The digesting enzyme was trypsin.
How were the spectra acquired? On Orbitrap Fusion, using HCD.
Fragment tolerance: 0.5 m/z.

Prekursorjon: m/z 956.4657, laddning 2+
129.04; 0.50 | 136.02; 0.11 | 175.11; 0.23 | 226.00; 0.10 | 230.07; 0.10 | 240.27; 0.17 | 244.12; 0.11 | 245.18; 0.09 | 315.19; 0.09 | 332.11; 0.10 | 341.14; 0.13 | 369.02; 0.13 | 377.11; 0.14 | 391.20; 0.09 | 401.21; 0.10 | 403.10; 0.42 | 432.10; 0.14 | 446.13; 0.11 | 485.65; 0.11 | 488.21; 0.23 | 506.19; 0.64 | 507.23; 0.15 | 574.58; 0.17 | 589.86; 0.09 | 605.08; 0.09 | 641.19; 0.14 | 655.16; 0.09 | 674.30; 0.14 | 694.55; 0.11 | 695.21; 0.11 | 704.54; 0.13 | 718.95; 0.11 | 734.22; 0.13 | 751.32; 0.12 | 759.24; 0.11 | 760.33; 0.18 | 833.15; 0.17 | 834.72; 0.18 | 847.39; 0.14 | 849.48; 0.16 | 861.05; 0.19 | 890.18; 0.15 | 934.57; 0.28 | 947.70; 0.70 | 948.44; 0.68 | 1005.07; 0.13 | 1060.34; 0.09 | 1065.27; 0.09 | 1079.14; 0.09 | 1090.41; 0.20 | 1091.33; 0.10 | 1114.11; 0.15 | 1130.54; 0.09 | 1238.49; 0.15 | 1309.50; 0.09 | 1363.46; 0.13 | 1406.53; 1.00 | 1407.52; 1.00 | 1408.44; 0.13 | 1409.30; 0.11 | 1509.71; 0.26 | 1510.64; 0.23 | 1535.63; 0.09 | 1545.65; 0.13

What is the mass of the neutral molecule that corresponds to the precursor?
With 1.00728 as the proton mass, (m/z − 1.00728) × 2 = 1910.917 Da.

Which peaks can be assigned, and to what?
175.11  y1
377.11  b3
391.20  y3
488.21  b4-H2O
506.19  b4
507.23  b4 13C
589.86  b10^2
655.16  y11^2
674.30  b6
734.22  y6
847.39  y7
947.70  p-H2O^2
948.44  p-NH3^2
1065.27  b9
1238.49  y10
1309.50  y11
1406.53  y12
1407.52  y12 13C
1535.63  y13

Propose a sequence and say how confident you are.
1. FTKEPAFEDITLESER: good, 90%

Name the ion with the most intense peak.
m/z 1406.53 = y12; the last 12 residues (PAFEDITLESER), charge 1+.

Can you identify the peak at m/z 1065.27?
For m/z 1065.27, the assignment is b9: the first 9 residues (FTKEPAFED), charge 1+.

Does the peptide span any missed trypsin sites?
1, C-terminal to K3.

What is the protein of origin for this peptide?
Pre-mRNA-processing factor 40 homolog A (prpf40a.L, A0A8J1LU25), residues 726 to 741 (other genes whose proteins hold it: 2).